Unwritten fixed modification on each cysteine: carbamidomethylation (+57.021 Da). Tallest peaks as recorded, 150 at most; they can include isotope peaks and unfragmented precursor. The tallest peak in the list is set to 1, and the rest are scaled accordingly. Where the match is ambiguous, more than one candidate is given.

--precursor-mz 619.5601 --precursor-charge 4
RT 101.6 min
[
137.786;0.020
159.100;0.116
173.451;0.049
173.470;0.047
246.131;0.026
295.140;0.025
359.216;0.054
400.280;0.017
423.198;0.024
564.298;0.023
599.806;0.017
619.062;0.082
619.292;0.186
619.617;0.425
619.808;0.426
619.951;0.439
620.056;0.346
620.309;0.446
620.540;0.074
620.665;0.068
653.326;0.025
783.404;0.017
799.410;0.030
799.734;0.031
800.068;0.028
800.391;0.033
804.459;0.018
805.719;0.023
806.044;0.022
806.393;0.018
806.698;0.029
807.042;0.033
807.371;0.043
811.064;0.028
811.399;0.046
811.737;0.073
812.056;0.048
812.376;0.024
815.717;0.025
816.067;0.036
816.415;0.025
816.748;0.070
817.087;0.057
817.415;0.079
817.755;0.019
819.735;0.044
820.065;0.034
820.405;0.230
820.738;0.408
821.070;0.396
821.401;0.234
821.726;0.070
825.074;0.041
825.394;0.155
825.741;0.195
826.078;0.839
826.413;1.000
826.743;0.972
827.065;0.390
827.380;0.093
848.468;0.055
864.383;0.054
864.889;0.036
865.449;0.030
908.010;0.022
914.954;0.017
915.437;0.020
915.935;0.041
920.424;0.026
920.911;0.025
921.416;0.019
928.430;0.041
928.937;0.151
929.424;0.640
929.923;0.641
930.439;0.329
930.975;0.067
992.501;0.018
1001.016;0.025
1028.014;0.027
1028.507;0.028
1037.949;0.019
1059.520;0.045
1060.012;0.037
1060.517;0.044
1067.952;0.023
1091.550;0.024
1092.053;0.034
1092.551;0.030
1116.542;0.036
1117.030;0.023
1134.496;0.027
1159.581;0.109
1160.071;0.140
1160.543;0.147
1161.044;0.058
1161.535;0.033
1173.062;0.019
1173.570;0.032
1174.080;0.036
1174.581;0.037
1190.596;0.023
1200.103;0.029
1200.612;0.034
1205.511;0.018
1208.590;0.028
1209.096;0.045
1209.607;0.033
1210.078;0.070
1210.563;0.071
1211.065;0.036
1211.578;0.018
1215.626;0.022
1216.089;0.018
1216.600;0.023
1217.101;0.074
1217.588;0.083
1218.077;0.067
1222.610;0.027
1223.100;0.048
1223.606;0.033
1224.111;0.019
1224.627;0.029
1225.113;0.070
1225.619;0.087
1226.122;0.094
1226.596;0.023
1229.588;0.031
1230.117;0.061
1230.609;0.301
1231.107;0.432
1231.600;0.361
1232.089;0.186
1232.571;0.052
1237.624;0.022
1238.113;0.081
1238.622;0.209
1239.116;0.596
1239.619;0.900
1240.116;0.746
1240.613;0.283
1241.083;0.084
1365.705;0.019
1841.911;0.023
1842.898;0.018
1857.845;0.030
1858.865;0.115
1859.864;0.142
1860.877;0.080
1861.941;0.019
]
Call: NYQASMEAAGIPVSFGSHRPLSR, 90%
Formula: C107H167N33O33S
Intensity explained: 14%
Bond coverage: 6 of 22
From protein: Histone deacetylase 4 (Hdac4, Q6NZM9)
Position in protein: 604-626
Taxon: Mus musculus
Measured neutral mass: 2474.211 Da
Peak identities:
1239.619 precursor++ 3rd isotope
1239.116 precursor++ 2nd isotope
1238.622 precursor++ isotope
825.741 precursor+++
159.100 z1
1159.581 c22++
1238.113 precursor++
359.216 z3
1059.520 c20++
1092.053 z21++ isotope
1092.551 z21++ 2nd isotope
246.131 z2
295.140 c2
423.198 c3
1091.550 z21++
564.298 z10++

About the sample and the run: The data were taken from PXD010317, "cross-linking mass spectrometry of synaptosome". The sample was taken from Mus musculus. Conditions of this sample: run type: fraction series; strain: C57BL/6; material: hippocampus; extract: synaptosome fraction; treatment: DSSO cross-linking; fraction: SCX fraction 19. The sample was digested using trypsin. The spectra come from LTQ Orbitrap Elite, and fragmentation was by ETD.